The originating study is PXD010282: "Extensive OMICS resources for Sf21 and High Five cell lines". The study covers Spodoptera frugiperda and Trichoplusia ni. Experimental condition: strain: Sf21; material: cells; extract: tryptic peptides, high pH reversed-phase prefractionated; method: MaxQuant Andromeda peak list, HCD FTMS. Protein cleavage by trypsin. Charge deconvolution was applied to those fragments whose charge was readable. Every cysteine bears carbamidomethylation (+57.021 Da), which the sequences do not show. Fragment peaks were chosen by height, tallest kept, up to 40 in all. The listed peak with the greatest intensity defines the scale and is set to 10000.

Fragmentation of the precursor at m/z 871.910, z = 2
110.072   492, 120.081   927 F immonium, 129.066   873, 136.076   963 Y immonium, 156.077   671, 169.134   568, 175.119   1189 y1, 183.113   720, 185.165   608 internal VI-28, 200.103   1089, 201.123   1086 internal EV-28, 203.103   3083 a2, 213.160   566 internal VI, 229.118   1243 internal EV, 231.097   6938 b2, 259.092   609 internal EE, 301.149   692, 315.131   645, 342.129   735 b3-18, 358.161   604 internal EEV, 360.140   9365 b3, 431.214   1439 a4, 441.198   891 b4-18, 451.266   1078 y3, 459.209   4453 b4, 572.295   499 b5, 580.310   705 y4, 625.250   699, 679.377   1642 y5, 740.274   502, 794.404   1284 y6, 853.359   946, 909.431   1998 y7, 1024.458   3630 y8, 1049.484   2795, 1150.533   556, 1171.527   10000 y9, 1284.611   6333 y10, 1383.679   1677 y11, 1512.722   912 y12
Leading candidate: TEEVIFDDDVEYLR
Conf.: 0.99
Could also be: n/a
PTMs: none
Molecular formula: C77H115N17O29
Share of listed intensity explained: 85%
Backbone bonds with an ion: 11 of 13
Observed mass: 1741.805 Da
Residues the ladder does not order: T1-E2, Y12-L13